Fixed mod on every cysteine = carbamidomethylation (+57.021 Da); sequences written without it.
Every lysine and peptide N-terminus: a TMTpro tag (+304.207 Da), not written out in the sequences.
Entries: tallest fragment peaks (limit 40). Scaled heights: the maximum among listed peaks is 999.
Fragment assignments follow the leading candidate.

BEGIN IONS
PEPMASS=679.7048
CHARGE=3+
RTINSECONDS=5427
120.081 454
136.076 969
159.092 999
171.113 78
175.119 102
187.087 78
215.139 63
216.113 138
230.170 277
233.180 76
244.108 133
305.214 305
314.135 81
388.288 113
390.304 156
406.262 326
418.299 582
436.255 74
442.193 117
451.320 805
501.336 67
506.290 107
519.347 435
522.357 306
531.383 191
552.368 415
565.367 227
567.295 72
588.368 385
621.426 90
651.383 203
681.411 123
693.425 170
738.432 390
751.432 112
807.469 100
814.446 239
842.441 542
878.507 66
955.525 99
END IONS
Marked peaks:
451.32 y1 +K
552.37 y2 +T
681.41 y3 +E
738.43 y4 +G
406.26 b1 +T
519.35 b2 +L
842.44 b4 +CY
955.53 b5 +I
501.34 b2-H2O
651.38 a3
814.45 a4
215.14 int(IT)
216.11 int(GW-CO)
244.11 int(GW)
136.08 Y immonium
159.09 W immonium
305.21 tag ion
Likeliest peptide: TLCYITGWGETK
Match confidence: 0.99
Elemental formula: C80[13C]14H147N17[15N]4O26S
Calculated mass: 2036.0898 Da
Intensity explained: 61%
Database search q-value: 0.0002
Organism: Rattus norvegicus
Observed mass: 2036.093 Da
Order not fixed by the main ion series: C3-Y4, T6-W8

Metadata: Sample source (organism): Rattus norvegicus. Sample conditions: strain: Wistar (RjHan:WI), male; material: liver; fraction: 1. The enzyme used for digestion was trypsin. Fragmentation by HCD; spectra measured on Q Exactive HF.